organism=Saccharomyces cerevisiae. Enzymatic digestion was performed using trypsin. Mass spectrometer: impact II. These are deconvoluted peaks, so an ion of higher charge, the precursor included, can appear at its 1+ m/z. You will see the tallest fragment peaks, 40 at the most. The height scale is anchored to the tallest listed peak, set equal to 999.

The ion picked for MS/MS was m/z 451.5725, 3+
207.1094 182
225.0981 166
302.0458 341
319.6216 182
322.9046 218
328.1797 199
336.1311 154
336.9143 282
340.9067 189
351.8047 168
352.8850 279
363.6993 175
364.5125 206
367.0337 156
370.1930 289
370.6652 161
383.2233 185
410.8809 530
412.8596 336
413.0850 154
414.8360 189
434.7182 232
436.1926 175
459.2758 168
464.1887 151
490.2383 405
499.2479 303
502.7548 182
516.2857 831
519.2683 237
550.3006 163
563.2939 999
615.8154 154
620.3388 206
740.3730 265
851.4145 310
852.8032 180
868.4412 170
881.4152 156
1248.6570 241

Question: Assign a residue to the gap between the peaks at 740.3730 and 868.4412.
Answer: Measured gap 128.0682 versus residue mass 128.0586: a match to glutamine (Q).

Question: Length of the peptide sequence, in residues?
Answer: It has 12 residues.

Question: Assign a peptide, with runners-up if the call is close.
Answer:
1) NLKEQSHGNVAR (prob. 99%)

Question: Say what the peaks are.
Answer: 434.72: y8 2+, 459.28: y4, 490.24: y9-H2O 2+, 499.25: y9 2+, 516.29: y5, 563.29: y10 2+, 740.37: y7, 851.41: y8-NH3, 868.44: y8

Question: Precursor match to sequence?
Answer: Theory gives m/z 451.5725; the error is then 0.0 ppm.

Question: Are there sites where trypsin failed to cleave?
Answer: Yes, 1; the enzyme did not cut after K3.

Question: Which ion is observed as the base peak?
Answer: The peak at m/z 563.2939 belongs to y10 2+, i.e. the last 10 residues (KEQSHGNVAR), charge 2+.

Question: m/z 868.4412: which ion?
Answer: The ion y8 accounts for m/z 868.4412: the last 8 residues (QSHGNVAR), charge 1+.